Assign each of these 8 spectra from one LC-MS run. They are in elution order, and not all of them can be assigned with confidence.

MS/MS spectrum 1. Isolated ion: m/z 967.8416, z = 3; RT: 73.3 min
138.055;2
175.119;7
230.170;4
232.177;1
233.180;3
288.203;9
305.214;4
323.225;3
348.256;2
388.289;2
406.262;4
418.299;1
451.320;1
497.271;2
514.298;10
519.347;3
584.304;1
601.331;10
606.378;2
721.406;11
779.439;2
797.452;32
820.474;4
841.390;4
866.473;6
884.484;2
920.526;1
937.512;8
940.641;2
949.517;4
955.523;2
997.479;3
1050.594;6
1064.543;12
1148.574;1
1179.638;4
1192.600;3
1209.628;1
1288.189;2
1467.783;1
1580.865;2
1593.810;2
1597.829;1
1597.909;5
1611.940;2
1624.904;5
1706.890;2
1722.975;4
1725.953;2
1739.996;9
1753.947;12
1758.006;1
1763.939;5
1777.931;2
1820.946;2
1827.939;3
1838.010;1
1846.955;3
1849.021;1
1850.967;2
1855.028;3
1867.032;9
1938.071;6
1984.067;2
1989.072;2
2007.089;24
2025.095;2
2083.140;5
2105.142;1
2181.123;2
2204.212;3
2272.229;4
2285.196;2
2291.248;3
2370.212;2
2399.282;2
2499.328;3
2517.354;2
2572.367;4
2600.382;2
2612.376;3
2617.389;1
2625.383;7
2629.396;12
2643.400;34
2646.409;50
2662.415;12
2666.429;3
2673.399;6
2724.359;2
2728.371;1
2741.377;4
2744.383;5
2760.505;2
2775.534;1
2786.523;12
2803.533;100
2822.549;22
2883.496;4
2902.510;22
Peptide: (tmtpro)-TLSDVEDQK(tmtpro)ELAS(ph)PVSPELR
Reliability: 0.98
Modifications: a TMTpro tag on the N-terminus, a TMTpro tag on K9 and phosphorylation on S13
Calculated mass: 2900.5029 Da
Mass error: +0.0 ppm
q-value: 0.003
Annotated peaks: y1 = 175.12; y2 = 288.20; intact tag = 305.21; b1 = 406.26; y4-17 = 497.27; y4 = 514.30; b2 = 519.35; y5-17 = 584.30; y5 = 601.33; b3 = 606.38; b4 = 721.41; y7-18 = 779.44; y7 = 797.45; b5 = 820.47; y8-98 = 866.47; y9-98 = 937.51; b6 = 949.52; y10-98 = 1050.59; b7 = 1064.54; y10 = 1148.57; y11-98 = 1179.64; b8 = 1192.60; y12-98 = 1611.94; b9 = 1624.90; a10 = 1725.95; y13-98 = 1740.00; b10 = 1753.95; y13-17 = 1820.95; b11-18 = 1849.02; y14-98 = 1855.03; b11 = 1867.03; b12 = 1938.07; y15-98 = 1984.07; b13-98 = 2007.09; y16-98 = 2083.14; y16 = 2181.12; y18-98 = 2285.20; b16-18 = 2370.21

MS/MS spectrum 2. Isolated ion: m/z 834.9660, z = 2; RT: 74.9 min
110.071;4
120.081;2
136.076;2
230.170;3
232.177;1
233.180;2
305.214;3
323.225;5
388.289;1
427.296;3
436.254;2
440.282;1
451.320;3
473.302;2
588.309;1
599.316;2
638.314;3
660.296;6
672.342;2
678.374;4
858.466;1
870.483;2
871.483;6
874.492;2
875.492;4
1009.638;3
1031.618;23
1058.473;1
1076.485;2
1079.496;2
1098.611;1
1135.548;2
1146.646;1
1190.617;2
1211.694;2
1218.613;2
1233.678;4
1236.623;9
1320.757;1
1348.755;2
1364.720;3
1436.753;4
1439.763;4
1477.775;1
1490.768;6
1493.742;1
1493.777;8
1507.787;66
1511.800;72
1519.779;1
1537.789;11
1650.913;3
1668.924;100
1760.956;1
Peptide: (tmtpro)-MSDGLFLQK(tmtpro) + a sodium ion in place of a proton (+21.982 Da) (site open)
Reliability: 0.40
Annotated peaks: immonium F = 120.08; intact tag = 305.21; b1 = 436.25; y1 = 451.32; b3 = 660.30; y6 = 1009.64; y7 = 1146.65; a8 = 1190.62; b8 = 1218.61; y8 = 1233.68; precursor = 1668.92

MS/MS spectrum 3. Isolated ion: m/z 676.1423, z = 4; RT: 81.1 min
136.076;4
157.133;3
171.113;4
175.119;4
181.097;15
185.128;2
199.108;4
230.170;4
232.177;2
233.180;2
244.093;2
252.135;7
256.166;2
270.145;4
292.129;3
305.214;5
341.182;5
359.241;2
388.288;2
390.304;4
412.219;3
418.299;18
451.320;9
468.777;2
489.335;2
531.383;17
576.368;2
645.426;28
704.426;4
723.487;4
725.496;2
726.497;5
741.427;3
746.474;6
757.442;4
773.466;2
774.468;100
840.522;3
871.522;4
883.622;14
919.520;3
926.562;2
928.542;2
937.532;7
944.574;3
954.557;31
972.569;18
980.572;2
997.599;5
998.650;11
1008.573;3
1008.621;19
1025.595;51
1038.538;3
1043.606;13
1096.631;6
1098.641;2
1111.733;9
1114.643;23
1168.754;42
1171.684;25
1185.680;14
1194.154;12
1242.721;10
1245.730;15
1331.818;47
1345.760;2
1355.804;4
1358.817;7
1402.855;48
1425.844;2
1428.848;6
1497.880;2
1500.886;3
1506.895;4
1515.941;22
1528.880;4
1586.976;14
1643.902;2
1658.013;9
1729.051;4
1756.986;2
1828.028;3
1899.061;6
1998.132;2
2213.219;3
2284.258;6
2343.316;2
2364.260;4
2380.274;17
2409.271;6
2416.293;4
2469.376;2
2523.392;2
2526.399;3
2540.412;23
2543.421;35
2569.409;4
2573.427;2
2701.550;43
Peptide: (tmtpro)-IASQVAALDLGYK(tmtpro)PGVEAIR plus a sodium ion in place of a proton (+21.982 Da), site not determined
Reliability: 0.40
Annotated peaks: immonium Y = 136.08; y1 = 175.12; intact tag = 305.21; y3 = 359.24; a1 = 390.30; b1 = 418.30; b2 = 489.34; b3 = 576.37; b4 = 704.43; y7 = 741.43; b7-17 = 928.54; b16-18^2 = 1098.64; y11 = 1506.90; y12 = 1643.90; y13 = 1756.99; y14 = 1828.03; y15 = 1899.06; y16 = 1998.13; y18 = 2213.22; y19 = 2284.26; b17 = 2343.32; precursor = 2701.55

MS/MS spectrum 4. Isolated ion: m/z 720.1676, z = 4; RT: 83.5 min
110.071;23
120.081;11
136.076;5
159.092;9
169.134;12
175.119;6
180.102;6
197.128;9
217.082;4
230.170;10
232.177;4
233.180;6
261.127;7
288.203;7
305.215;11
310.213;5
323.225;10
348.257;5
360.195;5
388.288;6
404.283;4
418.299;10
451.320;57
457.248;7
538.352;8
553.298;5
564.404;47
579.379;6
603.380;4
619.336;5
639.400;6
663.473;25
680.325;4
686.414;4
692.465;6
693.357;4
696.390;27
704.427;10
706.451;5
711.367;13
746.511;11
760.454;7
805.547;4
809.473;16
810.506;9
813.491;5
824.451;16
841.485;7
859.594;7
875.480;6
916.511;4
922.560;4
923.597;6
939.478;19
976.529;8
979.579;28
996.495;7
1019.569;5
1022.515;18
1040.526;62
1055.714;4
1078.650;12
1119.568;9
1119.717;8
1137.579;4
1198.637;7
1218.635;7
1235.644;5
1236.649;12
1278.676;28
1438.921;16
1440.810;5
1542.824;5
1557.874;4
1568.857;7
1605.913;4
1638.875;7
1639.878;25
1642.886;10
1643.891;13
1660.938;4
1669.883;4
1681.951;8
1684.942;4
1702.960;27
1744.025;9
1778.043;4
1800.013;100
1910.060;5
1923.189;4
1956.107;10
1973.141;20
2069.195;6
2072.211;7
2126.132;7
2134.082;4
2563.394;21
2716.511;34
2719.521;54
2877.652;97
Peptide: (tmtpro)-LYDILGVPPGASENELK(tmtpro)K(tmtpro) with a sodium ion in place of a proton (+21.982 Da) (unlocalised)
Reliability: 0.85
Annotated peaks: immonium Y = 136.08; intact tag = 305.22; b1 = 418.30; y1 = 451.32; b3 = 696.39; b4 = 809.47; b5 = 922.56; b6 = 979.58; b7 = 1078.65; y9 = 1605.91; b13 = 1638.88; y10-18 = 1684.94; y10 = 1702.96; y11 = 1800.01; y13 = 1956.11; y14 = 2069.20; precursor = 2877.65

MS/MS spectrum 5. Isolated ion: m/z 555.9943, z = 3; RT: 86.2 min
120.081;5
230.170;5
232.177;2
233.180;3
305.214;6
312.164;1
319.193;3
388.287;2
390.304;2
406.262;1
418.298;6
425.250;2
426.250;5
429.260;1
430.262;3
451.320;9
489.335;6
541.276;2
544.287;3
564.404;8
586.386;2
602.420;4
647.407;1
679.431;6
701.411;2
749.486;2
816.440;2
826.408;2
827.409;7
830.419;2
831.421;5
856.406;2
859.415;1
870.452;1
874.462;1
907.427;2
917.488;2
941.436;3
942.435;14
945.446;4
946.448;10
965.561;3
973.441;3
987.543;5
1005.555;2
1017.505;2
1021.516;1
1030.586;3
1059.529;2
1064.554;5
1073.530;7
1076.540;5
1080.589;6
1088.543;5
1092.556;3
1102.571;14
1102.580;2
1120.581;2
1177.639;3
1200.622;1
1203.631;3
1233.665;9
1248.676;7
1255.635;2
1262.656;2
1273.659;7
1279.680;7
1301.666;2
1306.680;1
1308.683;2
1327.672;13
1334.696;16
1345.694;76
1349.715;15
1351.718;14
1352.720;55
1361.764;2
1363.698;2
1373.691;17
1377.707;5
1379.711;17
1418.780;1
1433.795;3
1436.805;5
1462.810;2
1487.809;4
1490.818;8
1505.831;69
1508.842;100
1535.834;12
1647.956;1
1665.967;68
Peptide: (tmtpro)-LAIFTDDIK(tmtpro) with a sodium ion in place of a proton (+21.982 Da) (unlocalised)
Reliability: 0.40
Annotated peaks: immonium F = 120.08; intact tag = 305.21; a1 = 390.30; b1 = 418.30; y1 = 451.32; b2 = 489.34; y2 = 564.40; b3 = 602.42; y3 = 679.43; b4 = 749.49; y4 = 816.44; y5 = 917.49; b6 = 987.54; y6 = 1064.55; b7 = 1102.57; y7 = 1177.64; y8 = 1248.68; precursor = 1665.97

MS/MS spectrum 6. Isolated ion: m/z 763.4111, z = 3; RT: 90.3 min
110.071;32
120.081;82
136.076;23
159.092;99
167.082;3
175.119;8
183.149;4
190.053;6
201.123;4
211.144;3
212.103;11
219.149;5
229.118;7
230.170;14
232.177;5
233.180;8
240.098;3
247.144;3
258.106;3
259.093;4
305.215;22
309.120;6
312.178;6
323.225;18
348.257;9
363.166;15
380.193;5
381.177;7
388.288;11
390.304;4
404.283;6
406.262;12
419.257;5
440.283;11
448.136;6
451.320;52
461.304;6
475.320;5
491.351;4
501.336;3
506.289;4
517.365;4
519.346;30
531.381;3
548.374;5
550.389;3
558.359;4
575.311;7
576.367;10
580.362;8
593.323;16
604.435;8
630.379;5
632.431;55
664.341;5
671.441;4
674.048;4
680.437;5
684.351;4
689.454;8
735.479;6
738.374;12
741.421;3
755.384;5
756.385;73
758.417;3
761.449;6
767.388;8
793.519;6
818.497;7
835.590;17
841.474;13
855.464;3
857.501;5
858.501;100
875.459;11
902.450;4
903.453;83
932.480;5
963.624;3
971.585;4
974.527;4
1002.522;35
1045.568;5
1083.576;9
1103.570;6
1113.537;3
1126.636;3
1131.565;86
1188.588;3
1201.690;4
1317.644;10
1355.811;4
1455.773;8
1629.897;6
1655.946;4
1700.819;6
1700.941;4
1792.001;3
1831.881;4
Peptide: (tmtpro)-NSSYFVEWIPNN(-nh3)VK(tmtpro)
Reliability: 0.70
Annotated peaks: immonium F = 120.08; immonium Y = 136.08; immonium W = 159.09; int. IP-28 = 183.15; int. VE-28 = 201.12; int. IP = 211.14; int. PN = 212.10; int. FV-28 = 219.15; int. VE = 229.12; int. FV = 247.14; intact tag = 305.22; int. PNN(-nh3) = 309.12; b1 = 419.26; y1 = 451.32; b2 = 506.29; y2 = 550.39; b3-18 = 575.31; b3 = 593.32; y3-17 = 630.38; b4-18 = 738.37; b4 = 756.39; y10-17^2 = 758.42; y4 = 761.45; y5-17 = 841.47; y5 = 858.50; a5 = 875.46; b5 = 903.45; y6 = 971.59; a6 = 974.53; b6 = 1002.52; a7 = 1103.57; b7 = 1131.57; b8 = 1317.64

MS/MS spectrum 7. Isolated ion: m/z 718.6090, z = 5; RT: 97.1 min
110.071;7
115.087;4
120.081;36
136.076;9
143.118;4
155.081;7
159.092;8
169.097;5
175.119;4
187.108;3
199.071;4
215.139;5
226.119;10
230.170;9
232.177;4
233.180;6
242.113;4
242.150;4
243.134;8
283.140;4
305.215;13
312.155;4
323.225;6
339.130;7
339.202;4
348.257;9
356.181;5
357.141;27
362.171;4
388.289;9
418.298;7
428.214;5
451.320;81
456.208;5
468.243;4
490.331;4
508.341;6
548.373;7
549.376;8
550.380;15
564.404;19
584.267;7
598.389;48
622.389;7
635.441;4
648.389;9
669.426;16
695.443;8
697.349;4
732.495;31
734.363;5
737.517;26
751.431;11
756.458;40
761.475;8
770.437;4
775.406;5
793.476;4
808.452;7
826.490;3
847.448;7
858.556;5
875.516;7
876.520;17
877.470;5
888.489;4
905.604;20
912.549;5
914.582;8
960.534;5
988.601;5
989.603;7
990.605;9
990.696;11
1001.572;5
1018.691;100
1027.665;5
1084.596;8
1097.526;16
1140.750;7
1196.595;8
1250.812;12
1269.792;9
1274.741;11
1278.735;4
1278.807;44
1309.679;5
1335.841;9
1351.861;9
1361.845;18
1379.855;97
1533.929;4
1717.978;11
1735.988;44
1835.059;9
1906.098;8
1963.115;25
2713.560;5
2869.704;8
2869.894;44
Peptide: (tmtpro)-K(tmtpro)PALPYTPGSDVAGIIESVGDGVSAFK(tmtpro) isolated at M+1
Reliability: 0.99
Modifications: a TMTpro tag on the N-terminus, a TMTpro tag on K1 and a TMTpro tag on K27
Calculated mass: 3587.0068 Da
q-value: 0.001
Annotated peaks: immonium F = 120.08; immonium Y = 136.08; int. PG = 155.08; int. PA = 169.10; int. SV = 187.11; int. IE-28 = 215.14; int. PGS = 242.11; int. AGI = 242.15; int. IE = 243.13; intact tag = 305.22; int. PGSD = 357.14; int. PYT = 362.17; y1 = 451.32; int. PGSDV = 456.21; b5-18^2 = 549.38; y2 = 598.39; y3 = 669.43; b1 = 737.52; y4 = 756.46; b3 = 905.60; y6 = 912.55; a4 = 990.70; b4 = 1018.69; y8 = 1084.60; a6 = 1250.81; b6 = 1278.81; a7 = 1351.86; b7-18 = 1361.85; b7 = 1379.86; b9 = 1533.93; b11-18 = 1717.98; b11 = 1735.99; b12 = 1835.06; b13 = 1906.10; b14 = 1963.12

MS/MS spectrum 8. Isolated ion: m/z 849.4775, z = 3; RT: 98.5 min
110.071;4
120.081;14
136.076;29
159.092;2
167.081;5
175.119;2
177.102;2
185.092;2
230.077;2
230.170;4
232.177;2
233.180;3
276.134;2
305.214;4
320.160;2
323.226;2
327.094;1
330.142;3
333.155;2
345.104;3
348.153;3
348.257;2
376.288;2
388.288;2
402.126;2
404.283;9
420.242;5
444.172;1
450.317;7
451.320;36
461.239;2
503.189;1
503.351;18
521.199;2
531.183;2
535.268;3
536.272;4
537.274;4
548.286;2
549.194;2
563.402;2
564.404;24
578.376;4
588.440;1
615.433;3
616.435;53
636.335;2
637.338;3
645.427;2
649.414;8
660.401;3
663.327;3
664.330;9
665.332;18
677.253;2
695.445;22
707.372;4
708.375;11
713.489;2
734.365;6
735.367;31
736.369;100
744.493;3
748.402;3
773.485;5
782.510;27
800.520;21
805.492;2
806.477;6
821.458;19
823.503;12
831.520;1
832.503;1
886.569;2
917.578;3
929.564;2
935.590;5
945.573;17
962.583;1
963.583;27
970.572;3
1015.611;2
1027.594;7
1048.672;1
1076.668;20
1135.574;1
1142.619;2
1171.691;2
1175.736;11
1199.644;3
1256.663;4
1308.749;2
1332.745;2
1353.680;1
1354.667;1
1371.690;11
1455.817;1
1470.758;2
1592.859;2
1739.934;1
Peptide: (tmtpro)-VVLPSYLVN(deam)GGDGFQMIK(tmtpro)
Reliability: 0.99
Modifications: a TMTpro tag on the N-terminus, deamidation on N9 and a TMTpro tag on K18
Calculated mass: 2545.4111 Da
Mass error: -0.2 ppm
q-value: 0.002
Annotated peaks: immonium F = 120.08; immonium Y = 136.08; int. PS-18 = 167.08; int. PS = 185.09; int. N(deam)GG = 230.08; int. FQ = 276.13; intact tag = 305.21; int. PSY-18 = 330.14; int. GFQ = 333.16; int. N(deam)GGD = 345.10; int. PSY = 348.15; a1 = 376.29; b1 = 404.28; y1 = 451.32; int. LPSY = 461.24; b2 = 503.35; y2 = 564.40; a3 = 588.44; b3 = 616.44; y3 = 695.45; b4 = 713.49; b5-18 = 782.51; b5 = 800.52; y4-18 = 805.49; y4-17 = 806.48; y4 = 823.50; a6 = 935.59; b6-18 = 945.57; b6 = 963.58; y5 = 970.57; y6 = 1027.59; a7 = 1048.67; b7 = 1076.67; y7 = 1142.62; b8 = 1175.74; y8 = 1199.64; y9 = 1256.66; y10-18 = 1353.68; y10-17 = 1354.67; y10 = 1371.69; y11 = 1470.76

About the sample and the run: Material from Rattus norvegicus was analysed. Recorded for this sample: material: hippocampus; time: aged (70 weeks old at start); tmt mix: ethanol gavage and water gavage rats; fraction: 12. The peptides come from proteins digested with trypsin. Data acquired on Q Exactive HF.